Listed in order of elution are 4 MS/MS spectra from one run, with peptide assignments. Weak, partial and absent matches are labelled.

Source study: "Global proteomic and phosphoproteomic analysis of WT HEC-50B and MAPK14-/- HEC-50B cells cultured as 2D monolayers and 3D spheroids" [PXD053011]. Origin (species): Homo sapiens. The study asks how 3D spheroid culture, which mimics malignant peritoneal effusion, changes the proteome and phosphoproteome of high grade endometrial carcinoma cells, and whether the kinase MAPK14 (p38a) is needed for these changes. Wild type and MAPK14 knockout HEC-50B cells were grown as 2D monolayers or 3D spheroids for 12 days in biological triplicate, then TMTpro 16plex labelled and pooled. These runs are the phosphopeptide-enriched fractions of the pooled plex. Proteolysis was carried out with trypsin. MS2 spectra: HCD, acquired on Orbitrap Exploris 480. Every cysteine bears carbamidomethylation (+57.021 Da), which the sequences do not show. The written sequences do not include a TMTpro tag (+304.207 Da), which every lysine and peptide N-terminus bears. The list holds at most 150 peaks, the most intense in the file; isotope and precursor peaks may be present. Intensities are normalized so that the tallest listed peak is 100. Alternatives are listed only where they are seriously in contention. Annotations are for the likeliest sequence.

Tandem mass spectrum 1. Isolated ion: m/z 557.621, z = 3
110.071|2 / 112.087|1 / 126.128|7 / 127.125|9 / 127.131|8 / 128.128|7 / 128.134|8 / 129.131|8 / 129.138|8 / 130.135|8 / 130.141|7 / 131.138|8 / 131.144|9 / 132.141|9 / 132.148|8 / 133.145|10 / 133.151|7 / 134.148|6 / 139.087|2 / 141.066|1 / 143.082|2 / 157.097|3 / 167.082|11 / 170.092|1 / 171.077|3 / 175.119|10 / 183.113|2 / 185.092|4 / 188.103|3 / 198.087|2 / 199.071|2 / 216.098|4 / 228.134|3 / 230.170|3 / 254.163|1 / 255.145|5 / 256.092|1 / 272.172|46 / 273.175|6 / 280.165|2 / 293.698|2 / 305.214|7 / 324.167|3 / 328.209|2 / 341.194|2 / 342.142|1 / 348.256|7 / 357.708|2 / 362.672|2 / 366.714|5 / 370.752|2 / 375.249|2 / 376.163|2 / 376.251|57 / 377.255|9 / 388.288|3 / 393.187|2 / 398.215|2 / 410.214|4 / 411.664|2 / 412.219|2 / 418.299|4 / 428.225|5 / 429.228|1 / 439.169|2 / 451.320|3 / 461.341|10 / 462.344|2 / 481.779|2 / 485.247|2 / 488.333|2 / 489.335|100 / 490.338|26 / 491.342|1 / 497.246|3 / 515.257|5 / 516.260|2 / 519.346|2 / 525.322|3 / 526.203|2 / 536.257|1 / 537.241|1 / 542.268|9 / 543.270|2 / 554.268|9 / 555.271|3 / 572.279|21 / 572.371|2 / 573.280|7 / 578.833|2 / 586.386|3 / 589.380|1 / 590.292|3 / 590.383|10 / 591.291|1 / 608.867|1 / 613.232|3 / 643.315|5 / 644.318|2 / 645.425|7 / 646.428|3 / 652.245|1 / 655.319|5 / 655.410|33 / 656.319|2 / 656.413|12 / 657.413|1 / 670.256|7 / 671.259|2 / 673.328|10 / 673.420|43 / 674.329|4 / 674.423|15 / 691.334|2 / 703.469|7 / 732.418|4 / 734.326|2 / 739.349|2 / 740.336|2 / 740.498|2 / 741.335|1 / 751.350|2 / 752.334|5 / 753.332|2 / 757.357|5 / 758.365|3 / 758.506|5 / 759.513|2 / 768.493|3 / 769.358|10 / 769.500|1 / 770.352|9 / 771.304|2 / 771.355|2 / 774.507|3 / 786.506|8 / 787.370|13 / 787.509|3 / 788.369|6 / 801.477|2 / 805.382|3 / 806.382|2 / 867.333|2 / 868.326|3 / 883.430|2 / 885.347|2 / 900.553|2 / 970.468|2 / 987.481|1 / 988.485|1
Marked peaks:
ion	m/z
b2	489.335
b1	376.251
y2	272.172
b4	673.420
b4-18	655.410
b2 isotope	490.338
y6-98	572.279
b4 isotope	674.423
y8-98	787.370
b4-18 isotope	656.413
int. PS-18	167.082
y7-98	673.328
y1	175.119
tag reporter	133.145
a2	461.341
tag reporter	132.141
tag reporter	127.125
tag reporter	131.144
b1 isotope	377.255
tag reporter	128.134
tag reporter	130.135
tag reporter	132.148
b5	786.506
tag reporter	129.138
tag reporter	127.131
tag reporter	129.131
tag reporter	131.138
tag reporter	128.128
tag reporter	130.141
tag reporter	126.128
y6	670.256
a4	645.425
tag reporter	133.151
whole tag	305.214
a1	348.256
y6-98 isotope	573.280
tag reporter	134.148
y2 isotope	273.175
y8-98 isotope	788.369
y5-98	515.257
y4-98	428.225
y2-17	255.145
a5	758.506
y7-98 isotope	674.329
int. PS	185.092
int. NT	216.098
y8-17	868.326
b5-18	768.493
int. LN	228.134
y5	613.232
b5 isotope	787.509
int. NT-28	188.103
int. PS-28	157.097
b3	586.386
a4 isotope	646.428
y6 isotope	671.259
int. PSLN	412.219
y3-98	341.194
y5-98 isotope	516.260
a2 isotope	462.344
y7	771.304
int. NT-18	198.087
y8-18	867.333
a5 isotope	759.513
y4	526.203
y8	885.347
b6	900.553
y3	439.169
b2 2nd isotope	491.342
y10-98 isotope	988.485
y10-98	987.481
imm R-17	112.087
y2-18	254.163
y4-98 isotope	429.228
b5-18 isotope	769.500
y6-18	652.245
b4-18 2nd isotope	657.413
Top candidate: ALPSLNTGSSS(ph)PR
P(correct): 0.99
Alternatives: none in contention
Formula: C61[13C]7H117N18[15N]2O26P | Protein: TRAF-type zinc finger domain-containing protein 1 (TRAFD1, O14545) | Residues: 317-329 | Taxon: Homo sapiens

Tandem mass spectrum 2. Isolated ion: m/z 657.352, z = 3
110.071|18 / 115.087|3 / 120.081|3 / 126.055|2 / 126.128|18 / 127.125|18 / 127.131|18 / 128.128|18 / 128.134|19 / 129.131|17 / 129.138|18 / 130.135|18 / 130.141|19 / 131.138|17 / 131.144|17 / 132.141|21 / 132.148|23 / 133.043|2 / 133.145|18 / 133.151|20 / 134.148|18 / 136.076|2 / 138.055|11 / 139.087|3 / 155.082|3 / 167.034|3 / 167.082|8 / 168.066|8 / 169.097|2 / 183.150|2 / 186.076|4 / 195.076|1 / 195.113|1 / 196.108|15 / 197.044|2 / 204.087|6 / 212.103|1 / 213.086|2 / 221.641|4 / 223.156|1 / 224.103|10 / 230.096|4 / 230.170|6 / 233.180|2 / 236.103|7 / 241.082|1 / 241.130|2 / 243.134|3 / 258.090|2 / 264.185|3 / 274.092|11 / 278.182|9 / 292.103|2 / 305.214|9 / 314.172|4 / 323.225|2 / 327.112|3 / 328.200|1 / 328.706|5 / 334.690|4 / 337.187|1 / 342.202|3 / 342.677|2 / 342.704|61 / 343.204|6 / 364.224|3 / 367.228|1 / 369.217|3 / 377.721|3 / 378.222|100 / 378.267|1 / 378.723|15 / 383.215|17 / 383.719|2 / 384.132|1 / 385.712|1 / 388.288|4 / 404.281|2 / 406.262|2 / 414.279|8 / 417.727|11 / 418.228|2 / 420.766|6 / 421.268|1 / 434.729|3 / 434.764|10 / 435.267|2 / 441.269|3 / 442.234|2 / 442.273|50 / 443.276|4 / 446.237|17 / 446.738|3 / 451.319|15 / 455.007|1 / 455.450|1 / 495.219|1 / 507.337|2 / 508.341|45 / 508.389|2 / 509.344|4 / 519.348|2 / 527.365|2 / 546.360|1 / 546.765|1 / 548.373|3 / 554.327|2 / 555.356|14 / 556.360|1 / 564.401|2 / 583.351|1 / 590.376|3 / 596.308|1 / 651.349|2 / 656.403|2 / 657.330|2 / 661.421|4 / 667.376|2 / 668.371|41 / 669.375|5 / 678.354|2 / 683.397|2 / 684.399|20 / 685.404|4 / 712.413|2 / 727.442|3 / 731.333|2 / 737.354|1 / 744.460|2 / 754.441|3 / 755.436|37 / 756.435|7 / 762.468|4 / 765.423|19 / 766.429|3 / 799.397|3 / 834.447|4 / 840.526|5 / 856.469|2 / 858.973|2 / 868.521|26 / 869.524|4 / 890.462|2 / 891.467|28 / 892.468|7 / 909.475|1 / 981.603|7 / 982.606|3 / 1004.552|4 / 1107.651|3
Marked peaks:
ion	m/z
b4^2	378.222
b3^2	342.704
b1	442.273
y2	508.341
y3	668.371
b4	755.436
y6-98	891.467
b5	868.521
tag reporter	132.148
tag reporter	132.141
tag reporter	133.151
b3	684.399
y4	765.423
tag reporter	130.141
tag reporter	128.134
tag reporter	127.131
tag reporter	129.138
tag reporter	130.135
imm H	110.071
tag reporter	133.145
tag reporter	128.128
tag reporter	126.128
tag reporter	127.125
tag reporter	134.148
tag reporter	131.144
y4^2	383.215
tag reporter	131.138
y6-98^2	446.237
tag reporter	129.131
b4^2 isotope	378.723
y1	451.319
b2	555.356
y5-98^2	417.727
b5^2	434.764
b2^2	278.182
whole tag	305.214
a1	414.279
y6-98 isotope	892.468
b4 isotope	756.435
b6	981.603
b3^2 isotope	343.204
a5	840.526
y3 isotope	669.375
y5-98	834.447
b1^2	221.641
y7-98	1004.552
int. PC-28	230.096
b5 isotope	869.524
b3 isotope	685.404
int. IEA	314.172
y2 isotope	509.344
y3^2	334.690
b1 isotope	443.276
y6-98^2 isotope	446.738
y4 isotope	766.429
a4	727.442
b8-98	1107.651
b4-18^2	369.217
int. IE	243.134
b6 isotope	982.606
int. PC	258.090
precursor-18^3	651.349
y5-98^2 isotope	418.228
y4^2 isotope	383.719
a2	527.365
b5^2 isotope	435.267
b8-98^2	554.327
imm C(cam)	133.043
b2 isotope	556.360
Top candidate: HIEALLGS(ph)PCGK
P(correct): 0.99
Alternatives: none in contention
Formula: C71[13C]14H143N18[15N]4O26PS | Protein: Isoform 3 of Cysteine--tRNA ligase, cytoplasmic (CARS1, P49589-3) | Residues: 72-83 | Taxon: Homo sapiens

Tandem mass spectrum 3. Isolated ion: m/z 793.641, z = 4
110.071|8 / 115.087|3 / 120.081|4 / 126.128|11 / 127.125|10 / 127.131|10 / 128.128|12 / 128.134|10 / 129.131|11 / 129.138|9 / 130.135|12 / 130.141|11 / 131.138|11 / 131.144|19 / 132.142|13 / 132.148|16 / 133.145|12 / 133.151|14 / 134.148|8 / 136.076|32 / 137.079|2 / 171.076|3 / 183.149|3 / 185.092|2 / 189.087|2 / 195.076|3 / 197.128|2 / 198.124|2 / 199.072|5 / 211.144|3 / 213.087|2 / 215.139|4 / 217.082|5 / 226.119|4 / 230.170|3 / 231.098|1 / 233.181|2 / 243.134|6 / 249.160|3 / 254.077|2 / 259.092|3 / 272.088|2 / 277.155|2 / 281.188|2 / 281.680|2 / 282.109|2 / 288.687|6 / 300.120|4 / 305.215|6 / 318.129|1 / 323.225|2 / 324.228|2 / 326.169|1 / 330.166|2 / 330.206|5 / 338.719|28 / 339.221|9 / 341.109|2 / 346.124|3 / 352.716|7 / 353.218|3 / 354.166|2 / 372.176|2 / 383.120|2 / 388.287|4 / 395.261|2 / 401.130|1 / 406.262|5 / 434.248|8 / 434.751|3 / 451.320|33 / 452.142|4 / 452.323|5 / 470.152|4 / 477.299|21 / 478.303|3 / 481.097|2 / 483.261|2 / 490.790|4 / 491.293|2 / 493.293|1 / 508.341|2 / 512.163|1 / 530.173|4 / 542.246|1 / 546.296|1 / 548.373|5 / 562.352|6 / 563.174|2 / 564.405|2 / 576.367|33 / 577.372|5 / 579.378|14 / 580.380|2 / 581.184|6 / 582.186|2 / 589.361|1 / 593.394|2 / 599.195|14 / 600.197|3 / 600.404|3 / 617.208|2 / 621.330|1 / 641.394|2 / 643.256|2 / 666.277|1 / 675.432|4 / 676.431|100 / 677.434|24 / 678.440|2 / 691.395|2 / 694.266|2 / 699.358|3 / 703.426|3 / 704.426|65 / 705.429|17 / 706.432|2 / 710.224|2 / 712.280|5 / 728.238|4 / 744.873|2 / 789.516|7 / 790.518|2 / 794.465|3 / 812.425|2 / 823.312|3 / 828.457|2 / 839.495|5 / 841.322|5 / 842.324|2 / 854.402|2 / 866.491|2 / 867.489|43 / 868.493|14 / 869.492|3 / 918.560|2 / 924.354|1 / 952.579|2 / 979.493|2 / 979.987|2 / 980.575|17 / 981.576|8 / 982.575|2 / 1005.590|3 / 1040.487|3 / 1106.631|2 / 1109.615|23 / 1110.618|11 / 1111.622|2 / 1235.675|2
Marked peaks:
ion	m/z
y3	676.431
b4	704.426
b5	867.489
b3	576.367
y1	451.320
imm Y	136.076
y3^2	338.719
y3 isotope	677.434
b7	1109.615
b2	477.299
tag reporter	131.144
b6	980.575
b4 isotope	705.429
tag reporter	132.148
y2	579.378
b5 isotope	868.493
tag reporter	133.151
tag reporter	132.142
tag reporter	133.145
tag reporter	130.135
tag reporter	128.128
tag reporter	130.141
tag reporter	131.138
tag reporter	129.131
b7 isotope	1110.618
tag reporter	126.128
tag reporter	128.134
tag reporter	127.125
tag reporter	127.131
tag reporter	129.138
y3^2 isotope	339.221
b6 isotope	981.576
tag reporter	134.148
y4	789.516
int. IE	243.134
whole tag	305.215
y2-17	562.352
int. ES	217.082
a3	548.373
a5	839.495
int. ES-18	199.072
b1	406.262
y3-17^2	330.206
b3 isotope	577.372
y1 isotope	452.323
int. PQ	226.119
int. ETS-18	300.120
int. IE-28	215.139
int. YI-28	249.160
int. LP	211.144
b2 isotope	478.303
int. EE	259.092
b5 2nd isotope	869.492
int. TS-18	171.076
int. LP-28	183.149
y6	1005.590
y4 isotope	790.518
y4^2	395.261
y2 isotope	580.380
b4 2nd isotope	706.432
int. EEI-18	354.166
imm Y isotope	137.079
b6 2nd isotope	982.575
y3 2nd isotope	678.440
int. PQ-28	198.124
y8	1235.675
y2-17^2	281.680
y7	1106.631
a6	952.579
int. YI	277.155
int. ET-18	213.087
y5	918.560
b7 2nd isotope	1111.622
int. TS	189.087
int. IES	330.166
int. EEI	372.176
int. ETS	318.129
int. ET	231.098
Top candidate: TAVQYIESSDS(ph)EEIETSELPQK
P(correct): 0.40
Alternatives: TAVQYIESS(ph)DSEEIETSELPQK 0.35; TAVQYIES(ph)SDSEEIETSELPQK 0.25
Positional isomers that this scan does not fully resolve.
Protein: Helicase-like transcription factor (HLTF, Q14527) | Residues: 390-411 | Taxon: Homo sapiens

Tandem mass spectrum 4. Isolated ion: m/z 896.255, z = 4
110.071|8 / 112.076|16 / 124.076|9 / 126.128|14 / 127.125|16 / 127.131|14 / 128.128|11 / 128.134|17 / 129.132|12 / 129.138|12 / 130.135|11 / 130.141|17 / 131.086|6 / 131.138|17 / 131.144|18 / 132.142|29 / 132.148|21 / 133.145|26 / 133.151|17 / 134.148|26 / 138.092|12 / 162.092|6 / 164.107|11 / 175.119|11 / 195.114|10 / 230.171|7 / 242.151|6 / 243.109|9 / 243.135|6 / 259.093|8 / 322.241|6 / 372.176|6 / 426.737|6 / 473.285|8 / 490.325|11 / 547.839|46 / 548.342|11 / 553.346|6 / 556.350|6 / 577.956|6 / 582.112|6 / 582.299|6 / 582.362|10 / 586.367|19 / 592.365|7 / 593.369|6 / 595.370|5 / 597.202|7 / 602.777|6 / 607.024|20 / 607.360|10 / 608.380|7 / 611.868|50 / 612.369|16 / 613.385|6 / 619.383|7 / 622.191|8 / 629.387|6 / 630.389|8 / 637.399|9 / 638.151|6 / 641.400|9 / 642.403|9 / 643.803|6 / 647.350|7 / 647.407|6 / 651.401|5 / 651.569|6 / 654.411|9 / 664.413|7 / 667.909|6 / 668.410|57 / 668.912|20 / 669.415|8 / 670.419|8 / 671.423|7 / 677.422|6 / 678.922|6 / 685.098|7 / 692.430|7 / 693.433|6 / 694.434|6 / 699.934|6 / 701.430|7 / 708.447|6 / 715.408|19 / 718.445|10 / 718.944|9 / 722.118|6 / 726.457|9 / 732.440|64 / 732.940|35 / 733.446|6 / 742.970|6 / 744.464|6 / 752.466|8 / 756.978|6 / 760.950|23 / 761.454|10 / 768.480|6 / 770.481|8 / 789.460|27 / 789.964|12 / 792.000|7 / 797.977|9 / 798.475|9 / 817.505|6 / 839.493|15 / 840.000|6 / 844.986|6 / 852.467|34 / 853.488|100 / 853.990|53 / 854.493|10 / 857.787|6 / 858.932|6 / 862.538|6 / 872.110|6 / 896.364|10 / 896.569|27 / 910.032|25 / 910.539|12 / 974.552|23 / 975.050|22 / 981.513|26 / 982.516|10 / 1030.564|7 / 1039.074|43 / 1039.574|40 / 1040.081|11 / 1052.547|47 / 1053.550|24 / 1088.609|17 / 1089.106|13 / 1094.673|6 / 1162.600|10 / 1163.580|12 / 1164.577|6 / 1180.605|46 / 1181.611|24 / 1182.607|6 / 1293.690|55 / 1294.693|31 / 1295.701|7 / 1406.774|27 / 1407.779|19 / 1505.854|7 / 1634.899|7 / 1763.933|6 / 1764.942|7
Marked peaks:
ion	m/z
b10^2	853.488
b7^2	732.440
b6^2	668.410
y11	1293.690
b10^2 isotope	853.990
b5^2	611.868
y9	1052.547
y10	1180.605
b4^2	547.839
b13^2	1039.074
b13^2 isotope	1039.574
b7^2 isotope	732.940
y7	852.467
y11 isotope	1294.693
tag reporter	132.142
b9^2	789.460
y12	1406.774
y8	981.513
tag reporter	134.148
tag reporter	133.145
b11^2	910.032
y9 isotope	1053.550
y10 isotope	1181.611
b8^2	760.950
b12^2	974.552
b12^2 isotope	975.050
tag reporter	132.148
b6^2 isotope	668.912
y12 isotope	1407.779
y6	715.408
y5	586.367
tag reporter	131.144
tag reporter	128.134
tag reporter	133.151
tag reporter	130.141
tag reporter	131.138
b14^2	1088.609
tag reporter	127.125
b5^2 isotope	612.369
tag reporter	126.128
tag reporter	127.131
b14^2 isotope	1089.106
y10-17	1163.580
b11^2 isotope	910.539
tag reporter	129.138
b9^2 isotope	789.964
tag reporter	129.132
b13^2 2nd isotope	1040.081
b3^2	490.325
tag reporter	130.135
tag reporter	128.128
b4^2 isotope	548.342
y1	175.119
b8^2 isotope	761.454
y10-18	1162.600
y8 isotope	982.516
b10^2 2nd isotope	854.493
int. QGG	243.109
imm H	110.071
b6^2 2nd isotope	669.415
int. EE	259.093
y4	473.285
y11 2nd isotope	1295.701
y14	1634.899
y15 isotope	1764.942
y13	1505.854
b13-17^2	1030.564
y11^2	647.350
int. LEE	372.176
y10-17 isotope	1164.577
y10-17^2	582.299
int. LE	243.135
int. QL	242.151
y10 2nd isotope	1182.607
b4	1094.673
y15	1763.933
b7^2 2nd isotope	733.446
y7^2	426.737
Top candidate: KLEDQLQGGQLEEVILQAEHELNLAR
P(correct): 0.90
Alternatives: none in contention
Formula: C144[13C]14H263N39[15N]4O50 | Protein: NADH dehydrogenase [ubiquinone] 1 alpha subcomplex subunit 5 (NDUFA5, Q16718) | Residues: 67-92 | Taxon: Homo sapiens